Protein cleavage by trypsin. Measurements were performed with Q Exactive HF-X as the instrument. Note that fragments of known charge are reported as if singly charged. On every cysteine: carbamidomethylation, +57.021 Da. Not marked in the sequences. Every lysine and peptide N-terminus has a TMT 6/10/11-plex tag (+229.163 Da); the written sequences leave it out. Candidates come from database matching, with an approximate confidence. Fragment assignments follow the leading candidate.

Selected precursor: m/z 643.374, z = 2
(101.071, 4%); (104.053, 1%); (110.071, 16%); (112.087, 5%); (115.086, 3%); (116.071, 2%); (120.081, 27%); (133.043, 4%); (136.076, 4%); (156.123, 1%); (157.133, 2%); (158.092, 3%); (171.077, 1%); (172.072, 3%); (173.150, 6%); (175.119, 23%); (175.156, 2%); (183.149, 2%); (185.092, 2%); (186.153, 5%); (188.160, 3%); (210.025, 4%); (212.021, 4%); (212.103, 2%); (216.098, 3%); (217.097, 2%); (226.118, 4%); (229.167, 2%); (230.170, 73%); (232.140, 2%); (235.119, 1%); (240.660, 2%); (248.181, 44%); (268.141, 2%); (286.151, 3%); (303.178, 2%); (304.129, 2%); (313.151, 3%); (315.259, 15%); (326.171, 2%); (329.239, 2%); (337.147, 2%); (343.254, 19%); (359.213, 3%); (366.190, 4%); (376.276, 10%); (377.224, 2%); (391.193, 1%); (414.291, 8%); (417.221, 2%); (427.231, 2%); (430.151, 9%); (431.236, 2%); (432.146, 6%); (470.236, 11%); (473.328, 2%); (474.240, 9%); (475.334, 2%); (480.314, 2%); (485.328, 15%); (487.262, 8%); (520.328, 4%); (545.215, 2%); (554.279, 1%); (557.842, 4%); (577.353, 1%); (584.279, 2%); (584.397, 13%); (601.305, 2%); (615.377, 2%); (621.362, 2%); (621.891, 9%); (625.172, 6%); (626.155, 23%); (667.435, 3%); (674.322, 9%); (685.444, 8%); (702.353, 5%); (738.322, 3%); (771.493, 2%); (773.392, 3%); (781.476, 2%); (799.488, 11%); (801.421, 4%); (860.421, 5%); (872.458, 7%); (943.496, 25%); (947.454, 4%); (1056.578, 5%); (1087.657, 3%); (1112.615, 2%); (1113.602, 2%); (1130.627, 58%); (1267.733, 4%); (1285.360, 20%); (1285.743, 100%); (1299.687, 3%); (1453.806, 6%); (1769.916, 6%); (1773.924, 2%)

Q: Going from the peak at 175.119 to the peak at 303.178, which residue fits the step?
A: The residue mass of glutamine (Q) is 128.059, which matches the gap of 128.059.

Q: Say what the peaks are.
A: 175.12 y1+, 303.18 y2+, 487.26 y4+, 601.31 y5+, 702.35 y6+, 801.42 y7+, 872.46 y8+, 943.50 y9+, 343.25 b1+, 414.29 b2+, 485.33 b3+, 584.40 b4+, 685.44 b5+, 799.49 b6+, 158.09 y1-NH3+, 286.15 y2-NH3+, 470.24 y4-NH3+, 584.28 y5-NH3+, 667.44 b5-H2O+, 781.48 b6-H2O+, 315.26 a1+, 771.49 a6+, 1285.74 prec+, 313.15 internal TNP, 101.07 imm Q, 112.09 imm R-NH3, 230.17 cleaved tag

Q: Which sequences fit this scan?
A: IAAVTNPSQR, 99%

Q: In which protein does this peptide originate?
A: Unconventional myosin-Ig (MYO1G, B0I1T2), residues 119 to 128.

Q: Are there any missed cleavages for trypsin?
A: No missed sites.

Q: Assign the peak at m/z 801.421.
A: For m/z 801.421, the assignment is y7+: the last 7 residues (VTNPSQR), charge 1+.

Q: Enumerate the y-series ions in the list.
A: y1, y2, y4, y5, y6, y7, y8 and y9.